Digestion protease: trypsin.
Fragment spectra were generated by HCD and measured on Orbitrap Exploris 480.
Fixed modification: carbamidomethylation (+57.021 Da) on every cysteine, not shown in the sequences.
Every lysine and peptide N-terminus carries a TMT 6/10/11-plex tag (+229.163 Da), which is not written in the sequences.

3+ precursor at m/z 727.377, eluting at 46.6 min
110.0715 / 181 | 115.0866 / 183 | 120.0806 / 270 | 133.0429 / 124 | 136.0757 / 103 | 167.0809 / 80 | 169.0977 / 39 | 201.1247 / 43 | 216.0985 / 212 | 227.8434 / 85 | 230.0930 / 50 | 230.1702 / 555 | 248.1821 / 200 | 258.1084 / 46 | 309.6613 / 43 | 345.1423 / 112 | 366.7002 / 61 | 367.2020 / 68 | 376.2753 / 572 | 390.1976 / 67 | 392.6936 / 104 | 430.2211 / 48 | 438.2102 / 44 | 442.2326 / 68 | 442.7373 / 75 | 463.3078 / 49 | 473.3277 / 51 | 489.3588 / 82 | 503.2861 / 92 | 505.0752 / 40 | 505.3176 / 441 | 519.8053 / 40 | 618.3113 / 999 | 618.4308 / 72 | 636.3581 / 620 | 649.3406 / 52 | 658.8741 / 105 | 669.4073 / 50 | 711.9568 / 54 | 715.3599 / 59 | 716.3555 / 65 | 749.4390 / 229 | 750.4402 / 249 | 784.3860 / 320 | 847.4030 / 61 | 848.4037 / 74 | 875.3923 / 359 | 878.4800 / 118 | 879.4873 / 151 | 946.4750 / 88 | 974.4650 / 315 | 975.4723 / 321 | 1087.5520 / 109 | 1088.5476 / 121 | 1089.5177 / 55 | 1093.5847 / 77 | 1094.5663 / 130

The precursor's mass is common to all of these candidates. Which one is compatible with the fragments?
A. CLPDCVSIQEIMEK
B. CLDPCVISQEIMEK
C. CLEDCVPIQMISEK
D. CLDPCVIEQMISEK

Choice B, CLDPCVISQEIMEK. Ion types: b and y; matched: 10 for A, 13 for B, 4 for C and 10 for D.

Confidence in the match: 99%
Assigned peaks: y1 = 376.2753, y2 = 505.3176, y3 = 636.3581, y4 = 749.4390, y5 = 878.4800, y7 = 1093.5847, b1 = 390.1976, b2 = 503.2861, b3 = 618.3113, b4 = 715.3599, b5 = 875.3923, b6 = 974.4650, b7 = 1087.5520, a5 = 847.4030, internal IS = 201.1247, internal SQ = 216.0985, internal QE = 258.1084, internal SQE = 345.1423, immonium C(cam) = 133.0429, whole tag = 230.1702, b6+i = 975.4723, b7+i = 1088.5476